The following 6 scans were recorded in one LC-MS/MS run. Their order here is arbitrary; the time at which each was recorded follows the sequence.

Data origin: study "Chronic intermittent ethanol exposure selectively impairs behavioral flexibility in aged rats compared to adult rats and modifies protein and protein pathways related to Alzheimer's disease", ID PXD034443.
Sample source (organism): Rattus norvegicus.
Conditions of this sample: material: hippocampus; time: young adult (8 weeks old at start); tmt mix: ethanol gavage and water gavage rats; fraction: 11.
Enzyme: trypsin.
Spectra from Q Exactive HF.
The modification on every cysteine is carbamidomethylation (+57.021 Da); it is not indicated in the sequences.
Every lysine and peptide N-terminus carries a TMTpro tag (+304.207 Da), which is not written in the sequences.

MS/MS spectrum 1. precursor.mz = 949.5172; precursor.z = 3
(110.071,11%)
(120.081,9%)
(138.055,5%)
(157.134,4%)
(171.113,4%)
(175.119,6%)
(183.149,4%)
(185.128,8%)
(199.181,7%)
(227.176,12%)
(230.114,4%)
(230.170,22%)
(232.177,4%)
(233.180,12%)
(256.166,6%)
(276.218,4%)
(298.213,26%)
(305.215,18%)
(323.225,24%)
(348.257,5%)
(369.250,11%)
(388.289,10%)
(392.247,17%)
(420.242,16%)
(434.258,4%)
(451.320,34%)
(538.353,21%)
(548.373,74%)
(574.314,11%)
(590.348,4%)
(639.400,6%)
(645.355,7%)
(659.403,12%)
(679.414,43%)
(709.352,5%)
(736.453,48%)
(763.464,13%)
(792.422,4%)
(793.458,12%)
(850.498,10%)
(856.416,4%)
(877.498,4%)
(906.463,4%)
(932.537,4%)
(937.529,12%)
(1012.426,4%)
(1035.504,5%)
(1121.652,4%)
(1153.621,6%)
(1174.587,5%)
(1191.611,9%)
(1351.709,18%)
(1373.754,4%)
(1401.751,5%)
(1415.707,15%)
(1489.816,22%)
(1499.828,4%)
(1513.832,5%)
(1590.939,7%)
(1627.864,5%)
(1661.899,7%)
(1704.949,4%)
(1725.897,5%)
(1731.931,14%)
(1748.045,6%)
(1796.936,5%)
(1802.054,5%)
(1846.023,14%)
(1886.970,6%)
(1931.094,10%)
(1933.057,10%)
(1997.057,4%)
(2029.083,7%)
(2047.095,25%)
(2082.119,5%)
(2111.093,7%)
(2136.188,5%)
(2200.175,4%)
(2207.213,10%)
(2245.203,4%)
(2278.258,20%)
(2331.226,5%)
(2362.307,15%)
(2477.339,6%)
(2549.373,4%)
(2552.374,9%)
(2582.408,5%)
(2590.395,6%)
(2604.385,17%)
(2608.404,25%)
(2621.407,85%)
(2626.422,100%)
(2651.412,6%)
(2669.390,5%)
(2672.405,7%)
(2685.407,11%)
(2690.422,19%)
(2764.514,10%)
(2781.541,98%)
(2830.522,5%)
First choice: DM(ox)AAFNERPIIFALSNPTSK
Conf.: confident, 99%
Annotation:
120.081,imm. F
305.215,whole tag
392.247,a1
420.242,b1
451.320,y1
538.353,y2
574.314,b3-CH4SO
639.400,y3
645.355,b4-CH4SO
709.352,b4
736.453,y4
792.422,b5-CH4SO
850.498,y5
856.416,b5
906.463,b6-CH4SO
937.529,y6
1035.504,b7-CH4SO
1121.652,y8
1191.611,b8-CH4SO
1401.751,b10-CH4SO
1661.899,b12-CH4SO
1725.897,b12
1748.045,y13
1796.936,b13
1846.023,b14-CH4SO
1933.057,b15-CH4SO
1997.057,b15
2047.095,b16-CH4SO
2111.093,b16
2245.203,b18-CH4SO
RT: 82.3 min

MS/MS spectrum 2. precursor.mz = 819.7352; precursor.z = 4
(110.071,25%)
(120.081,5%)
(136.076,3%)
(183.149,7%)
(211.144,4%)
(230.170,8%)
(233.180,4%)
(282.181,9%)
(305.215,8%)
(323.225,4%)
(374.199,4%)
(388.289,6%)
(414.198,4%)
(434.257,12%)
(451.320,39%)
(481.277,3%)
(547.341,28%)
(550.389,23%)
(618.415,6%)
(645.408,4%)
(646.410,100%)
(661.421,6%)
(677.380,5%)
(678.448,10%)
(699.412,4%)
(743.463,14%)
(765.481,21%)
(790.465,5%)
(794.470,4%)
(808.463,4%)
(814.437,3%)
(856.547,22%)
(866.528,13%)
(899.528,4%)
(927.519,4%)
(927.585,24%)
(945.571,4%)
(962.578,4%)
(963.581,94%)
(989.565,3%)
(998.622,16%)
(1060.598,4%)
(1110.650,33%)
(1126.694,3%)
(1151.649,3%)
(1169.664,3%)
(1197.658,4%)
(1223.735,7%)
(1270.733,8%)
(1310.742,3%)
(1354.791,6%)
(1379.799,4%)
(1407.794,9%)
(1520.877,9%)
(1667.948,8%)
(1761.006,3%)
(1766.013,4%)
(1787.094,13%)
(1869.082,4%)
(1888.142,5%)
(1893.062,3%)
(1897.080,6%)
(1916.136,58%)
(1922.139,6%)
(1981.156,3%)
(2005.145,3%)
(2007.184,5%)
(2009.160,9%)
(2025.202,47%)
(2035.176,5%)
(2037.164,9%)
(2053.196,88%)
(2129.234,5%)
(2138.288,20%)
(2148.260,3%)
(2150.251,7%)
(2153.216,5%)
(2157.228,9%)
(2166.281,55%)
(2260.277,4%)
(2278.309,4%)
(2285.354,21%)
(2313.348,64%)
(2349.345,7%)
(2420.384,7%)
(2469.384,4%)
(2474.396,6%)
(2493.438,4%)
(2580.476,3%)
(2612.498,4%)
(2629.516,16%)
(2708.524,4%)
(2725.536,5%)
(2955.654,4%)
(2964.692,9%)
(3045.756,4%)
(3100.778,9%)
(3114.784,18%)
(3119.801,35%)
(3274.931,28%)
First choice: ELVPIAAQLDKEHLFPTSQVK
Conf.: confident, 99%
Annotation:
110.071,imm. H
120.081,imm. F
183.149,int. PI-CO
211.144,int. PI
282.181,int. PIA
305.215,whole tag
414.198,int. PTSQ
434.257,b1
451.320,y1
481.277,int. PIAAQ
547.341,b2
550.389,y2
618.415,a3
646.410,b3
661.421,y3-NH3
677.380,int. DKE
678.448,y3
699.412,int. KEH
743.463,b4
765.481,y4
790.465,int. LDKE
814.437,int. DKEH
856.547,b5
866.528,y5
927.585,b6
945.571,y6-H2O
963.581,y6
998.622,b7
1110.650,y7
1223.735,y8
1354.791,b10
1787.094,b11
1888.142,a12
1916.136,b12
1922.139,y11
2025.202,a13
2035.176,b13-H2O
2037.164,y12
2053.196,b13
2138.288,a14
2148.260,b14-H2O
2150.251,y13
2166.281,b14
2278.309,y14
2285.354,a15
2313.348,b15
2349.345,y15
2420.384,y16
2493.438,b17-H2O
2580.476,b18-H2O
2612.498,y18-H2O
2708.524,b19-H2O
RT: 84.1 min

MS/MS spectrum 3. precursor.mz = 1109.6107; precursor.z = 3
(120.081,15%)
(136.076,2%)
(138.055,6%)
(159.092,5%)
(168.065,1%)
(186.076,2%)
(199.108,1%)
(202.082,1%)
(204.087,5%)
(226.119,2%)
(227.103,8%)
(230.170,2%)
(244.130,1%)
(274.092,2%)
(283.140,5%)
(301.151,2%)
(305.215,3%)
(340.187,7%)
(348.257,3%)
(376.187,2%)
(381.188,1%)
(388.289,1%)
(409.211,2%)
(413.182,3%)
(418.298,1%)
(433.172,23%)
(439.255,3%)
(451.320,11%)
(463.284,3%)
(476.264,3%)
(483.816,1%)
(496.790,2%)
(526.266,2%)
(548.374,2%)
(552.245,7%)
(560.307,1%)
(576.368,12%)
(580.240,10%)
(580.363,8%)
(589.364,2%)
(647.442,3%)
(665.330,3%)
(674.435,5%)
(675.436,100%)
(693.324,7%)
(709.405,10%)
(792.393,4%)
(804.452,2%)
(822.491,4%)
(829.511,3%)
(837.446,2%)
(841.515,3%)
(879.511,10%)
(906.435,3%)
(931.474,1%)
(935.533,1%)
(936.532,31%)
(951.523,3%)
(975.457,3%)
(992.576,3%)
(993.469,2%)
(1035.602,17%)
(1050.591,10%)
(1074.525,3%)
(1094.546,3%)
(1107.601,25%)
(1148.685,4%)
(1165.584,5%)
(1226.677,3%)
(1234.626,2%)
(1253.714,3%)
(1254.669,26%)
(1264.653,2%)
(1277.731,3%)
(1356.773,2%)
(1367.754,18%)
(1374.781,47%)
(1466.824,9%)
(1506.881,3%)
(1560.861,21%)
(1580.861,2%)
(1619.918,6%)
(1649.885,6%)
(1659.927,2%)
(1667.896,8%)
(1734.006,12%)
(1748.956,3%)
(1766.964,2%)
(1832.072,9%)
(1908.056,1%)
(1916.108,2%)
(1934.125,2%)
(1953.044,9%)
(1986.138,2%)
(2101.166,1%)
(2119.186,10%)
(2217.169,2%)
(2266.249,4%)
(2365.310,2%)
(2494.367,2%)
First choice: GTIVPGYDFLVNSVWPEIVGGLEEK
Conf.: confident, 99%
Annotation:
120.081,imm. F
136.076,imm. Y
159.092,imm. W
199.108,int. PE-CO
202.082,int. NS
227.103,int. PE
283.140,int. VNS-H2O
301.151,int. VNS
305.215,whole tag
340.187,int. PEI
376.187,int. DFL
413.182,int. WPE
433.172,int. PGYD
439.255,int. PEIV
451.320,y1
463.284,b2
526.266,int. WPEI
548.374,a3
576.368,b3
580.240,int. PGYDF
580.363,y2
647.442,a4
675.436,b4
693.324,int. PGYDFL
709.405,y3
822.491,y4
829.511,b6
879.511,y5
936.532,y6
992.576,b7
1035.602,y7
1107.601,b8
1148.685,y8
1226.677,a9
1254.669,b9
1277.731,y9
1356.773,y10-H2O
1367.754,b10
1374.781,y10
1466.824,b11
1560.861,y11
1580.861,b12
1649.885,b13-H2O
1659.927,y12
1667.896,b13
1748.956,b14-H2O
1766.964,b14
1953.044,b15
RT: 106.5 min

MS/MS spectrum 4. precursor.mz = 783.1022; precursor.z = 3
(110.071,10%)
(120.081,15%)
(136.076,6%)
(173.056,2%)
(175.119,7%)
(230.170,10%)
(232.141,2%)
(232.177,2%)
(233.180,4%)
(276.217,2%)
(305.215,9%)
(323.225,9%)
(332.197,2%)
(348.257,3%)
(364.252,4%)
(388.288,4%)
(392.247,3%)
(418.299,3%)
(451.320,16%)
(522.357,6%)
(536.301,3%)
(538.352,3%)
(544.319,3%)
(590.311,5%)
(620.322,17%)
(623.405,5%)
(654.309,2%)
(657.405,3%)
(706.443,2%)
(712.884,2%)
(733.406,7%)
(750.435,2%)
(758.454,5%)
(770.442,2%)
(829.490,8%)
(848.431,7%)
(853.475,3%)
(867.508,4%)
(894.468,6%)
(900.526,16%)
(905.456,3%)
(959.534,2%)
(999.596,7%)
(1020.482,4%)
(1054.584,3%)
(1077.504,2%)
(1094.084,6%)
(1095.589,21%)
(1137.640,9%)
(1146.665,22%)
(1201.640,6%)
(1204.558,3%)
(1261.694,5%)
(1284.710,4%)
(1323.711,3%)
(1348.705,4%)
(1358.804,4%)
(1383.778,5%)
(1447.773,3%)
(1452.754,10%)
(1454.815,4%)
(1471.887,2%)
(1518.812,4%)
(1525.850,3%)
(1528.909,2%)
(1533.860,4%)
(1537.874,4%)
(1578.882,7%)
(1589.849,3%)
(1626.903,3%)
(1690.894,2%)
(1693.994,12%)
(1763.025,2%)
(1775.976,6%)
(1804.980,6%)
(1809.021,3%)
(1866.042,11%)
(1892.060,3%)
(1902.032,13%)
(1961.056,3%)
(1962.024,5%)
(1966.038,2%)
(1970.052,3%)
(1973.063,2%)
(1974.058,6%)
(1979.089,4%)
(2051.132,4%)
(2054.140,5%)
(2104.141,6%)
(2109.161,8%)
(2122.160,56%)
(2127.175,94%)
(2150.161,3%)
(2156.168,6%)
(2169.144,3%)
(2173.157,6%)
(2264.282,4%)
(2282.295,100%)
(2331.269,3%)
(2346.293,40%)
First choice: SM(ox)DKDFVAATIQAIGR
Conf.: confident, 99%
Annotation:
120.081,imm. F
175.119,y1
232.141,y2
305.215,whole tag
364.252,a1
392.247,b1
544.319,y5
590.311,b3-CH4SO
654.309,b3
657.405,y6
758.454,y7
829.490,y8
900.526,y9
999.596,y10
1137.640,b5-CH4SO
1146.665,y11
1201.640,b5
1261.694,y12
1284.710,b6-CH4SO
1348.705,b6
1383.778,b7-CH4SO
1447.773,b7
1454.815,b8-CH4SO
1518.812,b8
1525.850,b9-CH4SO
1589.849,b9
1626.903,b10-CH4SO
1690.894,b10
1693.994,y13
1809.021,y14
1892.060,y15-CH4SO
2156.168,b15-NH3
RT: 80.2 min

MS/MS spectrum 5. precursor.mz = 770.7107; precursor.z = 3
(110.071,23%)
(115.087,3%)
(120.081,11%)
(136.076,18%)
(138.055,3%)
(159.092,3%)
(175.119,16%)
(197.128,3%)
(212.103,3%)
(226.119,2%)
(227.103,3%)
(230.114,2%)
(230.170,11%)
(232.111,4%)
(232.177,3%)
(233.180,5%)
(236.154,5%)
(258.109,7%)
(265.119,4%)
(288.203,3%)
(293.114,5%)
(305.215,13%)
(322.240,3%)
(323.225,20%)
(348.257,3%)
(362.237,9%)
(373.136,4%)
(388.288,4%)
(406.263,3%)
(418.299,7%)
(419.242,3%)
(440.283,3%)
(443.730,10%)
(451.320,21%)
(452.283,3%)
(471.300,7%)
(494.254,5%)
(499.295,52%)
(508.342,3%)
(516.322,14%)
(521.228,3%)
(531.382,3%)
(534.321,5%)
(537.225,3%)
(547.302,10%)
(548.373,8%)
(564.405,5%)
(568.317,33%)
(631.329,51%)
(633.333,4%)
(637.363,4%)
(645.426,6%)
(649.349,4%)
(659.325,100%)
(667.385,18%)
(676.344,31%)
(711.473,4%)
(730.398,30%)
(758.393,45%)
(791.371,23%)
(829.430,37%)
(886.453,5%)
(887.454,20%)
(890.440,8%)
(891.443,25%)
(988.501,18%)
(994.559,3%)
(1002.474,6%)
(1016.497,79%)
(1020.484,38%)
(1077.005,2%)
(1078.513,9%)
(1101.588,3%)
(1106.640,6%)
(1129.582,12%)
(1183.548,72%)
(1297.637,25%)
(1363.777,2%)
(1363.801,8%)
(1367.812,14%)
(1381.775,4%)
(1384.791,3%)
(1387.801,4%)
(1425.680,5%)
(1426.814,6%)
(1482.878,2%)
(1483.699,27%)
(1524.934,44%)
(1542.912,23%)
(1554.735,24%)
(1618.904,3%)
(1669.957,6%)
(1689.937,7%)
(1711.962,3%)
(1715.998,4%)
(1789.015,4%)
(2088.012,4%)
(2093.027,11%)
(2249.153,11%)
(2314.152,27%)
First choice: GHCVAGEIYEVDEQMLR
Conf.: confident, 99%
Annotation:
110.071,imm. H
136.076,imm. Y
175.119,y1
258.109,int. AGE
288.203,y2
305.215,whole tag
362.237,b1
373.136,int. DEQ
419.242,y3
443.730,b6++
471.300,a2
499.295,b2
547.302,y4
631.329,a3
659.325,b3
676.344,y5
730.398,a4
758.393,b4
791.371,y6
829.430,b5
886.453,b6
890.440,y7
RT: 68.6 min

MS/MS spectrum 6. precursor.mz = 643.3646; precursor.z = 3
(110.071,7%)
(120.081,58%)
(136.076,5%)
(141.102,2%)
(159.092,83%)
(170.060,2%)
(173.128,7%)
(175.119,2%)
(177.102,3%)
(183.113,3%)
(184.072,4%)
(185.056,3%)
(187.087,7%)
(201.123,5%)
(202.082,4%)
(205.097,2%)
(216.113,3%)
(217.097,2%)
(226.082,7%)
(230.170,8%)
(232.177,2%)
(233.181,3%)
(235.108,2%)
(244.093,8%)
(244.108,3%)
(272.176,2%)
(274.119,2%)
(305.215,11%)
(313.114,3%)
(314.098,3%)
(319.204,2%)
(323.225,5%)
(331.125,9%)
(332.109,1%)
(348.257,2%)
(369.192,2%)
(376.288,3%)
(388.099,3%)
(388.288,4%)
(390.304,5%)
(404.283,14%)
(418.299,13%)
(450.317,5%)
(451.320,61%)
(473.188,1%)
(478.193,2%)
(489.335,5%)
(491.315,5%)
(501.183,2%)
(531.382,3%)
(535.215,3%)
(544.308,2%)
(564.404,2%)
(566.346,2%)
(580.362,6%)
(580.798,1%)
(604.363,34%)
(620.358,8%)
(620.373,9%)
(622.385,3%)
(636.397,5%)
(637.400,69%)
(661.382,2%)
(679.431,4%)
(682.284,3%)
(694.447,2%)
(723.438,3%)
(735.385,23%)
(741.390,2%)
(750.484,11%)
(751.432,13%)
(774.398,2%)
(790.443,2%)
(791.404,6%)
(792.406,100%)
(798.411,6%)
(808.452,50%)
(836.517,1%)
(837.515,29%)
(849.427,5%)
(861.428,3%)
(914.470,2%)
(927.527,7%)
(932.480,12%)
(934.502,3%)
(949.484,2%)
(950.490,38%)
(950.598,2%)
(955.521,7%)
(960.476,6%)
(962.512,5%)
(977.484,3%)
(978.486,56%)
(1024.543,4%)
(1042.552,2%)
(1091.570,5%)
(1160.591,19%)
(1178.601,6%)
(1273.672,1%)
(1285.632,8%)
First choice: VSEDGWISLWK
Conf.: confident, 99%
Annotation:
159.092,imm. W
173.128,int. IS-CO
183.113,int. IS-H2O
201.123,int. IS
216.113,int. GW-CO
244.108,int. GW
305.215,whole tag
314.098,int. SED-H2O
319.204,y2++
332.109,int. SED
376.288,a1
404.283,b1
451.320,y1
491.315,b2
620.358,b3
620.373,y2-NH3
637.400,y2
735.385,b4
750.484,y3
774.398,b5-H2O
792.406,b5
837.515,y4
950.490,a6
950.598,y5
960.476,b6-H2O
978.486,b6
1091.570,b7
1160.591,b8-H2O
1178.601,b8
1273.672,b9-H2O
RT: 94.4 min